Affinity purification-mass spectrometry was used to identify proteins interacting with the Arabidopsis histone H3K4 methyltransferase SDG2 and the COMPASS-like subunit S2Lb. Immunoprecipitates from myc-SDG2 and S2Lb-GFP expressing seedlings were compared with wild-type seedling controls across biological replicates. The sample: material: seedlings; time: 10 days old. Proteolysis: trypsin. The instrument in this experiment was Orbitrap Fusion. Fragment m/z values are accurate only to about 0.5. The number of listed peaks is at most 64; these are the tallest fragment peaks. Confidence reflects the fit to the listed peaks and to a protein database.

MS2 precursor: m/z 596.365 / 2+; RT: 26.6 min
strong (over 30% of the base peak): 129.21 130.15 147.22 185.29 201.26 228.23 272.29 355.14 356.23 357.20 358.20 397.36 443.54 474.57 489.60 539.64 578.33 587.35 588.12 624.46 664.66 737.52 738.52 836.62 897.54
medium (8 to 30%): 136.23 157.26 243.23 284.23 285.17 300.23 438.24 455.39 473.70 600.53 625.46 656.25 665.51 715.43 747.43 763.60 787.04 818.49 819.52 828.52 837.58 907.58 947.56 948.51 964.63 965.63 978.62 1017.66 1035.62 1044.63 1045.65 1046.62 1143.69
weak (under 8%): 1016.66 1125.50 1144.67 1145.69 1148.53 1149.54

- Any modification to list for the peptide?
  No.

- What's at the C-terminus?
  The residue is lysine (K).

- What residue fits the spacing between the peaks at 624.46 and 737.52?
  The spacing comes out at 113.06. That corresponds to leucine or isoleucine (L/I), residue mass 113.08.

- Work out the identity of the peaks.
  y1 +K: 147.22
y3 +HI: 397.36
y5 +VQ: 624.46
y6 +L: 737.52
y7 +V: 836.62
y8 +Q: 964.63
b2 +LN: 228.23
b3 +Q: 356.23
b4 +V: 455.39
y1-H2O: 129.21
y2-NH3: 243.23
y8-NH3: 947.56
b4-NH3: 438.24
a9: 1017.66
precursor-H2O++: 587.35
y5 13C: 625.46
y6 13C: 738.52
y7 13C: 837.58
y8-NH3 13C: 948.51
y8 13C: 965.63

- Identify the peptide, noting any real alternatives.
    LNQVLVQHIK - confident, 98%